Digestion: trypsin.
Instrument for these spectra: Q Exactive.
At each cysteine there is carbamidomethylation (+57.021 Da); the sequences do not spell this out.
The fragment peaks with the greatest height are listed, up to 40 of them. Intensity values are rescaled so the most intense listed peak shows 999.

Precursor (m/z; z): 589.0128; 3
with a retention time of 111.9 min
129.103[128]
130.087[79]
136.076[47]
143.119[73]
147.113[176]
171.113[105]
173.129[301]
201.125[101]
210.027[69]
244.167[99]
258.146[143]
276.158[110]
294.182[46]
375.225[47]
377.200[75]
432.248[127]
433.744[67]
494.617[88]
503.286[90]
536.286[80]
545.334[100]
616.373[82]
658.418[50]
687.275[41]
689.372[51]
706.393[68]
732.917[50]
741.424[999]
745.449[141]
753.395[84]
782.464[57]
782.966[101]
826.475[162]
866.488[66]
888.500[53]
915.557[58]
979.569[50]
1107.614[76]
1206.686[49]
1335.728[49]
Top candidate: LGIPLREQEILAGVEK (99%)
Modifications: none; Molecular formula: C79H137N21O24; Monoisotopic mass: 1764.0145 Da; Intensity explained: 60%; Cleavages seen: 9 of 15; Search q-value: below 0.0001; Measured neutral mass: 1764.017 Da
Fragment annotation: 129.103 y1-H2O; 130.087 y1-NH3; 143.119 a2; 147.113 y1; 171.113 b2; 258.146 y2-H2O; 276.158 y2; 375.225 y3; 432.248 y4; 494.617 y13+++; 503.286 y5; 616.373 y6; 732.917 y13-NH3++; 741.424 y13++; 745.449 b14++; 753.395 internal-PLREQE; 826.475 y15++